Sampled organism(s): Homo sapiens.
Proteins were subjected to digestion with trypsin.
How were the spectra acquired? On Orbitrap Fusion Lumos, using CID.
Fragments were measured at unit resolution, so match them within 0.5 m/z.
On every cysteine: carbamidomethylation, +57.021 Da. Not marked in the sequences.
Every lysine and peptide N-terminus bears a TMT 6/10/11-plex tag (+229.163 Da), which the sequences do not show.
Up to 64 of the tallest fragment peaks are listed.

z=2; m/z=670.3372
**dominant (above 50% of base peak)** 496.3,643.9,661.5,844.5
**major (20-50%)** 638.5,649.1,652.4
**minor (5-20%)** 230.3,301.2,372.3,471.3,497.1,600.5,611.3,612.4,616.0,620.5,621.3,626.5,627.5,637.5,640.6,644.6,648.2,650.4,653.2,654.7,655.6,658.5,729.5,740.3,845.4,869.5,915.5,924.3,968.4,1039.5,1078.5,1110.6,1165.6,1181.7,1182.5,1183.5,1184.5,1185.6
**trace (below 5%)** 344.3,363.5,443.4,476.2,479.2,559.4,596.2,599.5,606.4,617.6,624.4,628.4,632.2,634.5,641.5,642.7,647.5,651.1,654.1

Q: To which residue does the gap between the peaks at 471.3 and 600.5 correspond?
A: A gap of 129.2 fits glutamate (E), residue mass 129.0.

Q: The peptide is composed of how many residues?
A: Length: 10 residues.

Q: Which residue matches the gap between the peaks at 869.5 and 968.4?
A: Between the peaks lies a gap of 98.9, matching valine (V), for which the residue mass is 99.1.

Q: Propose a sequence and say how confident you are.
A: AAVEEDAYSR (99%)

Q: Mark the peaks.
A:
301.2 → b1
344.3 → a2
372.3 → b2
443.4 → a3
471.3 → b3
479.2 → y4-NH3
496.3 → y4
600.5 → b4
611.3 → y5
612.4 → y5 isotope
661.5 → precursor-H2O^2
729.5 → b5
740.3 → y6
844.5 → b6
845.4 → b6 isotope
869.5 → y7
915.5 → b7
968.4 → y8
1039.5 → y9
1078.5 → b8
1165.6 → b9

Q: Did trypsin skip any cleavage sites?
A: No.